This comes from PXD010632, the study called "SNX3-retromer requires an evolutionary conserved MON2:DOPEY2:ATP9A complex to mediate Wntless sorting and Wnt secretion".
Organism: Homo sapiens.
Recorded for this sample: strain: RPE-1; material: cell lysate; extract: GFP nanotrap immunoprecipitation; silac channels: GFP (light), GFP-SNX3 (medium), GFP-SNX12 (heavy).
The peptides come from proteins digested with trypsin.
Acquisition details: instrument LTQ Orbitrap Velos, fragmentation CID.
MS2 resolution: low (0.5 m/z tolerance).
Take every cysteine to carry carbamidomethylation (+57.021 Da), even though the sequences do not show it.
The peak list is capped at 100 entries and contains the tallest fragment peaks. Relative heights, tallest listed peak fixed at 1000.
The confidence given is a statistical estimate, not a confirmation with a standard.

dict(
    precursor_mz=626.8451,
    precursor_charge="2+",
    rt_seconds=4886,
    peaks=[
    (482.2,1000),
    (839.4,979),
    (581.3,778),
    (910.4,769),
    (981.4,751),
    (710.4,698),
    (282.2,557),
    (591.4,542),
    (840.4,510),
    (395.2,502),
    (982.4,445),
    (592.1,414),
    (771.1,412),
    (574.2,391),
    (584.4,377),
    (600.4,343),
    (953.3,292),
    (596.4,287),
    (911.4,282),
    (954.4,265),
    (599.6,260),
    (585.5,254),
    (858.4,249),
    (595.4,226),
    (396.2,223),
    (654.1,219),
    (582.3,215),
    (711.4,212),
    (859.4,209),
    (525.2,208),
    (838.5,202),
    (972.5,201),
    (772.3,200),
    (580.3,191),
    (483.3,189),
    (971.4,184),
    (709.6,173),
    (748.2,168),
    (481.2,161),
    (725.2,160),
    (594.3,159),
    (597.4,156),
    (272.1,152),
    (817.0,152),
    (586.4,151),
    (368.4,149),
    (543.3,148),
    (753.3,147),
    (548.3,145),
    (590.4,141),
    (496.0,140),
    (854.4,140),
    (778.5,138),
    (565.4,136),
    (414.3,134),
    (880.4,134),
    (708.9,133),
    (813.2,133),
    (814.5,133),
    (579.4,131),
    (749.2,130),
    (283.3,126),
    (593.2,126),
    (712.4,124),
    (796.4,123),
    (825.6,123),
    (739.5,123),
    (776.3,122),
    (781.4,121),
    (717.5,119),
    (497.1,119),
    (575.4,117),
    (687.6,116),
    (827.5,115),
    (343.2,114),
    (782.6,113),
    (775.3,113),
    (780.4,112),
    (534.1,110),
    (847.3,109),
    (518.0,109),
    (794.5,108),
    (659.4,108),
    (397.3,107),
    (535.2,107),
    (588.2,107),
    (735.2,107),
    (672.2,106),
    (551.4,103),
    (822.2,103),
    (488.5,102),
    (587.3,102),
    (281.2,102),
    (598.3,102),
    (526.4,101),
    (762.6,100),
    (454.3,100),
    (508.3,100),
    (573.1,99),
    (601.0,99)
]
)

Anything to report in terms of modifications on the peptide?
Yes, the peptide has a heavy SILAC label on R12.

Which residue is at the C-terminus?
That is arginine (R).

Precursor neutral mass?
Take the m/z, subtract 1.00728, multiply what remains by 2, and you get 1251.676 Da.

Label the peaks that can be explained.
282.2 y2 +PR[Label:13C(6)15N(4)], 395.2 y3 +L, 482.2 y4 +S, 581.3 y5 +V, 710.4 y6 +E, 839.4 y7 +E, 910.4 y8 +A, 981.4 y9 +A, 272.1 b3 +TGI, 343.2 b4 +A, 543.3 b6 +AE, 672.2 b7 +E, 858.4 b9 +VS, 971.4 b10 +L, 525.2 b6-H2O, 753.3 b8-H2O, 483.3 y4 iso1, 582.3 y5 iso1, 711.4 y6 iso1, 840.4 y7 iso1, 911.4 y8 iso1, 982.4 y9 iso1

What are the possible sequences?
1) TGIAAEEVSLPR[Label:13C(6)15N(4)] - almost certain, 99%

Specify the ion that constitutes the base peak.
Assignment for m/z 482.2: y4, i.e. the last 4 residues (SLPR), charge 1+.